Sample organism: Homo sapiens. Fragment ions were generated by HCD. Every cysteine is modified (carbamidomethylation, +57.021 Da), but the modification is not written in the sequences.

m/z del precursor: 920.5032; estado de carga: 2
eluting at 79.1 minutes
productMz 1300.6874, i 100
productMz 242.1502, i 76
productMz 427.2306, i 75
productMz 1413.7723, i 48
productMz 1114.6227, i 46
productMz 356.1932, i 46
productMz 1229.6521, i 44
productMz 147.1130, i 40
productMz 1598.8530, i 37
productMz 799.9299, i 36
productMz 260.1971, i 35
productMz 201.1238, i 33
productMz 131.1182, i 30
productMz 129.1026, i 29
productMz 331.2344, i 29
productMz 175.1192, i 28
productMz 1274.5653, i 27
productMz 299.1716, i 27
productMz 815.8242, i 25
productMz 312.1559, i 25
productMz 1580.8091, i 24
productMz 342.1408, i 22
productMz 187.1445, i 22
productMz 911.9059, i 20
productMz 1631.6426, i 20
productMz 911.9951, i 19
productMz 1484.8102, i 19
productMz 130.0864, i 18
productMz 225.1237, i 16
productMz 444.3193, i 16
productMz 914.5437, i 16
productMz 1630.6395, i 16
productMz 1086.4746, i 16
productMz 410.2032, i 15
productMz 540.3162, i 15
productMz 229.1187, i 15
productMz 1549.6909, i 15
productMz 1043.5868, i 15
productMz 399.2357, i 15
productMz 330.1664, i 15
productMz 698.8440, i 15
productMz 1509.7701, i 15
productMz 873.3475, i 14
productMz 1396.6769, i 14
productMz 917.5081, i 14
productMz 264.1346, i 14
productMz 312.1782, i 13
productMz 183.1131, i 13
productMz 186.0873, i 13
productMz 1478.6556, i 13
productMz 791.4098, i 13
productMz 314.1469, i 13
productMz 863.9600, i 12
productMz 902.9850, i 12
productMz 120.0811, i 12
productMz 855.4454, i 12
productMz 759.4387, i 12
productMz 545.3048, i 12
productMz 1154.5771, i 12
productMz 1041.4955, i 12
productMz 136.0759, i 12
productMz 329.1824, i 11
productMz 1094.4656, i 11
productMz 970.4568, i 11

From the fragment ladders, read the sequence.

Precursor: m/z 920.5032; charge: 2+; neutral mass: 1838.992 Da.

y ladder, starting at 19.018 for water plus a proton, read from the C-terminus:
y1 147.1130: +128.0952 = K
y2 260.1971: +113.0841 = L/I
y3 331.2344: +71.0373 = A
y4 444.3193: +113.0849 = L/I
y ion 914.5437: +470.2244 = an unread stretch
y ion 1043.5868: +129.0431 = E
y ion 1114.6227: +71.0359 = A
y ion 1229.6521: +115.0294 = D
y ion 1300.6874: +71.0353 = A
y ion 1413.7723: +113.0849 = L/I
y ion 1484.8102: +71.0379 = A
y ion 1598.8530: +114.0428 = N
Gap between the last y ion and the whole peptide (MH+): 241.15 = a gap that may be L/I + Q (this step gives no order)

From the N-terminus, the b series, with one proton (1.007) as its origin:
b2 242.1502: +241.1429 = a gap that may be L/I + Q (this step gives no order)
b3 356.1932: +114.0430 = N
b4 427.2306: +71.0374 = A
b5 540.3162: +113.0856 = L/I
b ion 1396.6769: +856.3607 = an unread stretch
b ion 1509.7701: +113.0932 = L/I
b ion 1580.8091: +71.0390 = A
(MH+ - H2O) less the final b ion: 241.18 = a gap that may be K + L/I (this step gives no order)

These singly charged ions give only part of the sequence: [gap 241.1429]NALADAE[gap 470.2244]LALK. L stands for leucine or isoleucine, which have the same mass.

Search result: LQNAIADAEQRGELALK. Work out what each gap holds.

- LQ: calculated 241.143, observed 241.1429
- QRGE: calculated 470.224, observed 470.2244
The whole peptide comes to 1838.985 Da, against 1838.992 measured.

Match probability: 0.99
Peak assignments: 129.1026: y_1-H2O, 130.0864: y_1-NH3, 147.1130: y_1, 186.0873: int NA, 225.1237: b_2-NH3, 242.1502: b_2, 260.1971: y_2, 299.1716: int NAI, 314.1469: int QNA, 331.2344: y_3, 356.1932: b_3, 399.2357: a_4, 410.2032: b_4-NH3, 427.2306: b_4, 444.3193: y_4, 540.3162: b_5, 698.8440: b_13 2+, 791.4098: y_15-NH3 2+, 799.9299: y_15 2+, 855.4454: y_16-NH3 2+, 863.9600: y_16 2+, 911.9951: prec-NH3 2+, 914.5437: y_8, 1043.5868: y_9, 1114.6227: y_10, 1229.6521: y_11, 1300.6874: y_12, 1396.6769: b_13, 1413.7723: y_13, 1484.8102: y_14, 1509.7701: b_14, 1580.8091: b_15, 1598.8530: y_15